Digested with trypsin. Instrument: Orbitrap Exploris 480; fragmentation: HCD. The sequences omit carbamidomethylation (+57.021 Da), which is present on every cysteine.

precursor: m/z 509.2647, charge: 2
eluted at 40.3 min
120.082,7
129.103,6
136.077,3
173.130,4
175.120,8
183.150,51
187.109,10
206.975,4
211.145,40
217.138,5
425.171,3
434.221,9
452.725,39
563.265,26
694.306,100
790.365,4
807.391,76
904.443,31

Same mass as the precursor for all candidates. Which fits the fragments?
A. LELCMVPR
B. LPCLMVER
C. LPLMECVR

C: LPLMECVR. Matches among the b and y ions: 3 for A, 5 for B and 8 for C.

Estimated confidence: 99%
Peak assignments:
  694.306 y(5)
  807.391 y(6)
  183.150 a(2)
  211.145 b(2)
  452.725 y(7)(2+)
  904.443 y(7)
  563.265 y(4)
  434.221 y(3)
  175.120 y(1)
  790.365 y(6)-17